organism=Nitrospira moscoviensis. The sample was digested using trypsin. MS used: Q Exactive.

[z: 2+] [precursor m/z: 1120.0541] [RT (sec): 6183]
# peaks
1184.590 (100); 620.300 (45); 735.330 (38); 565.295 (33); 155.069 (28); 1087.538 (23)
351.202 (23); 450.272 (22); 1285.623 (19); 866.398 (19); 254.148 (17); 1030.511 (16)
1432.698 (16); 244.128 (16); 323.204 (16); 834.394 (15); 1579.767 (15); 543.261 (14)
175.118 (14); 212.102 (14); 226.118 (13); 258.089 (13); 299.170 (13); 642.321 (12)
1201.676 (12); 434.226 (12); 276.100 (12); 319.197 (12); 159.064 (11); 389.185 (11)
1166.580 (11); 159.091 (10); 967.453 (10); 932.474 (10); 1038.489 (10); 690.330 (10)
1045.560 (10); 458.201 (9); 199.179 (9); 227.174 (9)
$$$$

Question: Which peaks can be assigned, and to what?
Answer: y3 (319.20), y4 (434.23), y5 (620.30), y6 (735.33), y7 (834.39), y9 (1030.51), y10 (1087.54), y11 (1184.59), y12 (1285.62), y13 (1432.70), y14 (1579.77), b3 (244.13), y11-H2O (1166.58), b3-H2O (226.12), b7-H2O (642.32), int. GPV (254.15), int. GSM-H2O (258.09), int. GSM (276.10), int. PGPV (351.20), int. GSML (389.19), int. PGPVV (450.27), int. PGPVVD (565.30), immonium W (159.09)

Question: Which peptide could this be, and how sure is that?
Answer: VGSMLTAFFTPGPVVDWDTAK
Match confidence: 99%

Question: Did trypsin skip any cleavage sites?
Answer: No site was missed.

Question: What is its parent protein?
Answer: Glutamate-1-semialdehyde 2,1-aminomutase (hemL, A0A0K2GJ57), residues 353 to 373.

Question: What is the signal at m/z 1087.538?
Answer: m/z 1087.538 is due to y10, that is, the last 10 residues (GPVVDWDTAK), charge 1+.

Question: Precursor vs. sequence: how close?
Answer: The calculated value is m/z 1120.0588, and the resulting error is -4.2 ppm.